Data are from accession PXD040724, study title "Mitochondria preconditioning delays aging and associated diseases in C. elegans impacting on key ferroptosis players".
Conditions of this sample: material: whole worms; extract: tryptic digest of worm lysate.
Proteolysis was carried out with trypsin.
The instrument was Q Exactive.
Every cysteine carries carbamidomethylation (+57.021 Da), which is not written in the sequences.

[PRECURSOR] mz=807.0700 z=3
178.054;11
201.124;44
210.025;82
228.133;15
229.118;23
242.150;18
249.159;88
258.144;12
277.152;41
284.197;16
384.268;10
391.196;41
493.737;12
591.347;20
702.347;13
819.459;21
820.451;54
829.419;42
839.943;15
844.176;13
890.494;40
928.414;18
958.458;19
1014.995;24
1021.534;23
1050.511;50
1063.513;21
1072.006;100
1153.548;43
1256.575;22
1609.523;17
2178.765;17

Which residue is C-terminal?
K = lysine.

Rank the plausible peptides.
{"IYNLEEHVEELCADLSTQKK": "99%"}

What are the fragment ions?
591.347 -> y5, 819.459 -> y7, 890.494 -> y8, 1050.511 -> y9, 829.419 -> y14++, 1014.995 -> y17++, 1072.006 -> y18++, 1153.548 -> y19++, 277.152 -> b2, 391.196 -> b3, 1256.575 -> b10, 958.458 -> b16++, 702.347 -> y12-H2O++, 1063.513 -> y18-NH3++, 249.159 -> a2, 201.124 -> int. LS, 228.133 -> int. NL, 229.118 -> int. VE

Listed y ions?
y5, y7, y8, y9, y14, y17, y18 and y19.

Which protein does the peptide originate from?
acylaminoacyl-peptidase (dpf-5, Q9TYX1), residues 127 to 146.

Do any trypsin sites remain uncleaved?
1 missed, following K19.